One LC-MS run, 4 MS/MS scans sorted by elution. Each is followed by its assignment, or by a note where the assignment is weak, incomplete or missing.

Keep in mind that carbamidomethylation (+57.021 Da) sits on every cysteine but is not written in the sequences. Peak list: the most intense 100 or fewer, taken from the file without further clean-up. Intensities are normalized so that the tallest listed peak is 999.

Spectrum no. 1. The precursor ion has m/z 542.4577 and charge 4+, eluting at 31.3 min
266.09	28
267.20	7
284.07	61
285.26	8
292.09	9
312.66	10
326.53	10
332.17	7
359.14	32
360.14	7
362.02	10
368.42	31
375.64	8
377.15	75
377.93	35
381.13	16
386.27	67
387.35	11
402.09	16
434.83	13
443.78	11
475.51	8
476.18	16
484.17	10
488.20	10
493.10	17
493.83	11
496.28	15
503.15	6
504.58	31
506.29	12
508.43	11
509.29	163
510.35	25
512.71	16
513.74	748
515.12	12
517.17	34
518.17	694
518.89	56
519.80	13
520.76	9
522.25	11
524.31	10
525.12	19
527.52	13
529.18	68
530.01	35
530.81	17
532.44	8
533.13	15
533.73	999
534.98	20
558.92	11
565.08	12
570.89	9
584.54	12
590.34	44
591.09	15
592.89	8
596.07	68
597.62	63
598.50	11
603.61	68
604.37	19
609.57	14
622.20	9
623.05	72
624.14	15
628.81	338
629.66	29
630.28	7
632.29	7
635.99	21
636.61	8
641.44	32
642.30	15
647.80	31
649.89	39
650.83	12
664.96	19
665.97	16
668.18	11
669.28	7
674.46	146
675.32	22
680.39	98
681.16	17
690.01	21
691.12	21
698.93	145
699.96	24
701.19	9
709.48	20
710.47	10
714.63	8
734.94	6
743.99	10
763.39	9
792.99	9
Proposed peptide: KDDSHS(ph)AEDSEDEKDDHK - low, 40%; alternatively KDDSHSAEDS(ph)EDEKDDHK - very low, 35%; alternatively KDDS(ph)HSAEDSEDEKDDHK - very low, 25%
Protein match: Nuclear ubiquitous casein and cyclin-dependent kinase substrate 1 (Nucks1, Q80XU3)
Organism: Mus musculus
Observed mass: 2165.802 Da
Marked peaks, assuming the first: 284.07 (y2) | 680.39 (y17+++) | 359.14 (b3) | 698.93 (b12++) | 509.29 (b13+++) | 628.81 (b16+++) | 266.09 (y2-H2O) | 649.89 (b12-H3PO4++) | 518.17 (p-H3PO4++++) | 360.14 (b3 M+1)

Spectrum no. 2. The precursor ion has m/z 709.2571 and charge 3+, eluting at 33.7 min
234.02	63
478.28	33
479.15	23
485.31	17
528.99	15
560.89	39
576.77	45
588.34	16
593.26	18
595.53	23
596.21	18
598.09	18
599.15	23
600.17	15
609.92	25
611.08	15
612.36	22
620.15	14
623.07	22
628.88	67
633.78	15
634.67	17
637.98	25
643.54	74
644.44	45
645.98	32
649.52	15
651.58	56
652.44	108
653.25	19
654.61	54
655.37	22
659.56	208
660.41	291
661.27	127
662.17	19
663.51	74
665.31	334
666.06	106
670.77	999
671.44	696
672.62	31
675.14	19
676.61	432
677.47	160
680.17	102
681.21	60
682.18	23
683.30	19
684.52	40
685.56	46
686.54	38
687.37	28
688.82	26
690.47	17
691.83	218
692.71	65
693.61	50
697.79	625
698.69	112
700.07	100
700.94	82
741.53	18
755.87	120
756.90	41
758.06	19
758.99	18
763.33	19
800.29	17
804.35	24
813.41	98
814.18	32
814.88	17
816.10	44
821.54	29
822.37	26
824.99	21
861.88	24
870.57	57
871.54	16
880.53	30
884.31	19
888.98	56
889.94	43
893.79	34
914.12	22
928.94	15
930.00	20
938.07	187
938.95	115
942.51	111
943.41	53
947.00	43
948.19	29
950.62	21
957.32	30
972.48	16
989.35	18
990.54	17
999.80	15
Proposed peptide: QNGSNDSDRYS(ph)DNDEDSK - high, 85%; alternatively QNGSNDSDRY(ph)SDNDEDSK - very low, 10%
PTMs: phosphorylation on S11
Protein match: Lamina-associated polypeptide 2, isoforms beta/delta/epsilon/gamma (Tmpo, Q61029)
Organism: Mus musculus
Observed mass: 2124.749 Da
Residues the ladder does not order: Q1-N2, G3-N5, S7-D14, E15-D16, S17-K18
Marked peaks, assuming the first: 234.02 (y2) | 478.28 (y4) | 755.87 (y12++) | 813.41 (y13++) | 942.51 (y16++) | 947.00 (b16++) | 938.07 (b16-H2O++) | 676.61 (p-H3PO4+++)

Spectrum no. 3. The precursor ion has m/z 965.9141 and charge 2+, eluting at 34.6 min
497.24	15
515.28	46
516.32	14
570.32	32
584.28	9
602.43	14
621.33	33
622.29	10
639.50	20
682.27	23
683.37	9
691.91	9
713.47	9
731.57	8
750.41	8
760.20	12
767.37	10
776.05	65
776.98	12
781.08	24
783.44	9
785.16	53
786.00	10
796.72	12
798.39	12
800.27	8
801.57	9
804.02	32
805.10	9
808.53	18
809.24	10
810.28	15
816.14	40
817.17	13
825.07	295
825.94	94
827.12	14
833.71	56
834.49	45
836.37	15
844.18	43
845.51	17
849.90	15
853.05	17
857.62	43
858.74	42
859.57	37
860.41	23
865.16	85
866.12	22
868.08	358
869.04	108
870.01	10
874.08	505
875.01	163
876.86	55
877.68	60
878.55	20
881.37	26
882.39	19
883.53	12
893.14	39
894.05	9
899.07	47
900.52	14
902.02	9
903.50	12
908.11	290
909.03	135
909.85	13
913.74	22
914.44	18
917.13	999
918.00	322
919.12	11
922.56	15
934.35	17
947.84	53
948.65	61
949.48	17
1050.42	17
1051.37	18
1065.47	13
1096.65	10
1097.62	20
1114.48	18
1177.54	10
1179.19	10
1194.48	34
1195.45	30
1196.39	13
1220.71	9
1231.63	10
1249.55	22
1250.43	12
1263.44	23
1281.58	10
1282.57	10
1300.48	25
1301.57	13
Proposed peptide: SPGEAKS(ph)PSEAKS(ph)PAEAK - high, 95%
PTMs: phosphorylation on S7 and phosphorylation on S13
Protein match: Neurofilament heavy polypeptide (Nefh, P19246)
Organism: Mus musculus
Observed mass: 1929.814 Da
Residues the ladder does not order: S1-P2, G3-E4, A5-K6, S9-E10, A11-K12, P14-K18
Marked peaks: 515.28 (y5) | 682.27 (y6) | 881.37 (y8) | 1097.62 (y10) | 1194.48 (y11) | 781.08 (y14++) | 874.08 (y16++) | 570.32 (b6) | 1249.55 (b12) | 1263.44 (y12-H3PO4) | 825.07 (y16-H3PO4++) | 865.16 (y16-H2O++) | 639.50 (b7-H3PO4) | 917.13 (p-H3PO4++) | 516.32 (y5 M+1) | 683.37 (y6 M+1) | 1195.45 (y11 M+1) | 1250.43 (b12 M+1)

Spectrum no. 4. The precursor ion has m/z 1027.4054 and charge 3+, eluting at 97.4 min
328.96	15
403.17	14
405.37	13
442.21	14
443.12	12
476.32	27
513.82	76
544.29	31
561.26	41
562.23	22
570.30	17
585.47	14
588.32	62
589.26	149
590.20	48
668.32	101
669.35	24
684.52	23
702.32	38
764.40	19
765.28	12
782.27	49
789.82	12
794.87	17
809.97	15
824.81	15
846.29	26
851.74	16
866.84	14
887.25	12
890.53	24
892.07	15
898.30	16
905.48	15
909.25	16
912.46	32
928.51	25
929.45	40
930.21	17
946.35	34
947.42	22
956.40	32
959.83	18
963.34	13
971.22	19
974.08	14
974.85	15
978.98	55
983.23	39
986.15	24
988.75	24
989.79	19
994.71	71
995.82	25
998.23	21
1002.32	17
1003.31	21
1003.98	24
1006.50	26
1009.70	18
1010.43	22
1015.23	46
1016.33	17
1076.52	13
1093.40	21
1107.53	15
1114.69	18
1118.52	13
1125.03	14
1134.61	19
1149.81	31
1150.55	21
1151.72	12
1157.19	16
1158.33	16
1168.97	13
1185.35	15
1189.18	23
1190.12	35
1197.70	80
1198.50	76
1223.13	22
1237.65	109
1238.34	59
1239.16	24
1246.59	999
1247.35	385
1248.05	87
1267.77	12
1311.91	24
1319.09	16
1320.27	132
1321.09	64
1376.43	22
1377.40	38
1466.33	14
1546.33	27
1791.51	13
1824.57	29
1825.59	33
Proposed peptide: AWALFPPSDDYDDTDDDDPFNPQES(ph)K - high, 90%
PTMs: phosphorylation on S25
Protein match: Protein tweety homolog 1 (Ttyh1, Q9D3A9)
Organism: Mus musculus
Observed mass: 3079.194 Da
Residues the ladder does not order: A1-L4, P6-D16, P22-K26
Marked peaks: 668.32 (y5) | 782.27 (y6) | 929.45 (y7) | 513.82 (y8++) | 1246.59 (y21++) | 1320.27 (y22++) | 589.26 (b5) | 1824.57 (b16) | 684.52 (y6-H3PO4) | 928.51 (y8-H3PO4) | 1237.65 (y21-H2O++) | 1197.70 (y21-H3PO4++ or y20++) | 590.20 (b5 M+1) | 669.35 (y5 M+1) | 1825.59 (b16 M+1)

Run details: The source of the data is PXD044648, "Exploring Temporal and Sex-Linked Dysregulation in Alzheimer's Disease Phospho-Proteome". Organism of origin: Mus musculus. Global hippocampal phosphoproteome profiling of the 5XFAD familial Alzheimer's disease mouse model versus wild-type mice across three ages (three, six and nine months) with equal numbers of males and females. These runs belong to the nine-month time point. The sample: material: hippocampus; time: 9 months of age; extract: TiO2-enriched phosphopeptides. Proteolytic enzyme: trypsin. Instrument: LTQ Orbitrap Elite; fragmentation: CID. Fragment m/z values are accurate only to about 0.5.